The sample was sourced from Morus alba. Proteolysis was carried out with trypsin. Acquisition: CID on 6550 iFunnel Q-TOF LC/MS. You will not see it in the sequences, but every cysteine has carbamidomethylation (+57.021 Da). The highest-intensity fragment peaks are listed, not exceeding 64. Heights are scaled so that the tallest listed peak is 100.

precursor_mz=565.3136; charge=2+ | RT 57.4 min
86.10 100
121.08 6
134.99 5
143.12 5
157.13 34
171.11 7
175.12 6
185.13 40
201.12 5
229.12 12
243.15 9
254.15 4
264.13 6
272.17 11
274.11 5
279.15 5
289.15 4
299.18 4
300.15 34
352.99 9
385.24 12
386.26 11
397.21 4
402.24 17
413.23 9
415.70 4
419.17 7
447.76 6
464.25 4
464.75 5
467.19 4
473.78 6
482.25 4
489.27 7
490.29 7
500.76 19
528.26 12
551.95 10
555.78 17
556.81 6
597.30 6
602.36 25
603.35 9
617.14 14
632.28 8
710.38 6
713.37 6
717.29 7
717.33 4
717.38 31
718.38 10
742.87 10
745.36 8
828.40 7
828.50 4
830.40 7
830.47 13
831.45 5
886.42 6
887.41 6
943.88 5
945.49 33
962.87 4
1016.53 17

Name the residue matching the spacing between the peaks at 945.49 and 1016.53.
Difference 71.04, in line with alanine (A) (residue mass 71.04).

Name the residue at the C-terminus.
Arginine [R].

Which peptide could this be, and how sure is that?
1. LADLDLSLNR [99%]

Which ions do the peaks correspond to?
imm. L/I 86.10
a2 157.13
y1 175.12
b2 185.13
internal-DL 229.12
b3 300.15
a4 385.24
y3 402.24
b4 413.23
y4 489.27
b5 528.26
y5 602.36
y6 717.38
y7 830.47
y8 945.49
y9 1016.53

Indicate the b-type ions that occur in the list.
b2, b3, b4 and b5.

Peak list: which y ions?
y1, y3, y4, y5, y6, y7, y8 and y9.

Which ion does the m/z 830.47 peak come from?
m/z 830.47 is identified as y7, representing the last 7 residues (LDLSLNR), charge 1+.

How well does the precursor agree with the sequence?
Theoretical m/z 565.3142; mass error -1.1 ppm.